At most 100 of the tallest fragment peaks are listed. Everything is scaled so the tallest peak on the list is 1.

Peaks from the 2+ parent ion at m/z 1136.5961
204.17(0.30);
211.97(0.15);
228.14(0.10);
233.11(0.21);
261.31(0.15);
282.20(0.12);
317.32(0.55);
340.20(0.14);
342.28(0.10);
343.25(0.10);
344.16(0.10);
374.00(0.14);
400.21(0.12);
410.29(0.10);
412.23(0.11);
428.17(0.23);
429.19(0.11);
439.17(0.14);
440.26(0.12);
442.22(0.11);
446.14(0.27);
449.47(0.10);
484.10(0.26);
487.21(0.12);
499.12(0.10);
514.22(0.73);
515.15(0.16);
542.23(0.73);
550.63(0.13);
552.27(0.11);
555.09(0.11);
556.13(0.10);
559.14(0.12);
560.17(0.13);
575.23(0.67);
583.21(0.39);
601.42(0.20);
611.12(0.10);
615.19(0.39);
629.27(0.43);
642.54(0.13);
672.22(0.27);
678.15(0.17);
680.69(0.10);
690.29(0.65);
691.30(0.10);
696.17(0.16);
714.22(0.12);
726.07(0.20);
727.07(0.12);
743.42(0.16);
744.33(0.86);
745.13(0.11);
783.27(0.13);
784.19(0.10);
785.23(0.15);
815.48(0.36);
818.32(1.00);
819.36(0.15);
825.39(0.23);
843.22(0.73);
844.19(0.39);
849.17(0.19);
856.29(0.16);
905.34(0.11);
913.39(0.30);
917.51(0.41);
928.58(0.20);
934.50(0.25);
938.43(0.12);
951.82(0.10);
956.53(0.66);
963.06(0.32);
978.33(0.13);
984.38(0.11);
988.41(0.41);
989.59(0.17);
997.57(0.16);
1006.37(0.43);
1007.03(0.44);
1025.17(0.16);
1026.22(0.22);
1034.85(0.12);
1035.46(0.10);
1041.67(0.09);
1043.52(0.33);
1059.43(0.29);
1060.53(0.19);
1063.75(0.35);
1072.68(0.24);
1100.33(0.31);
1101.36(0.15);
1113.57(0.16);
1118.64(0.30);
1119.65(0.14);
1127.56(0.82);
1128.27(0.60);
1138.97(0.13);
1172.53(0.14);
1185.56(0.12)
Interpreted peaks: 204.17 is y(2) +GK; 317.32 is y(3) +L; 446.14 is y(4) +E; 575.23 is y(5) +E; 690.29 is y(6) +D; 818.32 is y(7) +K; 917.51 is y(8) +V; 988.41 is y(9) +A; 1059.43 is y(10) +A; 1172.53 is y(11) +L; 615.19 is y(12)²⁺ +G; 934.50 is y(18)²⁺; 963.06 is y(19)²⁺ +G; 1006.37 is y(20)²⁺ +S; 261.31 is b(2) +FL; 542.23 is b(5) +SGH; 629.27 is b(6) +S; 744.33 is b(7) +D; 843.22 is b(8) +V; 956.53 is b(9) +L; 1043.52 is b(10) +S; 1100.33 is b(11) +G; 428.17 is y(4)-H2O; 611.12 is b(6)-H2O; 825.39 is b(8)-H2O; 938.43 is b(9)-H2O; 233.11 is a(2); 1127.56 is parent-H2O²⁺; 691.30 is y(6) 13C; 745.13 is b(7) 13C; 819.36 is y(7) 13C; 844.19 is b(8) 13C; 989.59 is y(9) 13C; 1060.53 is y(10) 13C; 1101.36 is b(11) 13C
Best hit: FLSGHSDVLSGLAAVKDEELGK, probability 99%
Mods: none
Monoisotopic mass: 2271.1747 Da
Mass error: +1.3 ppm
Share of listed intensity explained: 54%
Cleavages seen: 19 of 21
Protein match: Cystathionine beta-lyase MetC (metC, O31632)
Protein's organism: Bacillus subtilis
Observed mass: 2271.178 Da
Order not shown by the fragments: F1-L2, G21-K22

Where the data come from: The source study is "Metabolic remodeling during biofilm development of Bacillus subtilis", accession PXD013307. The sample comes from Bacillus subtilis subsp. subtilis NCIB 3610 = ATCC 6051 = DSM 10. The sample: strain: NCIB 3610; material: pellicle biofilm cells; time: 32 h. Protein cleavage by trypsin. Precursors were fragmented using HCD. Fragment tolerance: 0.5 m/z.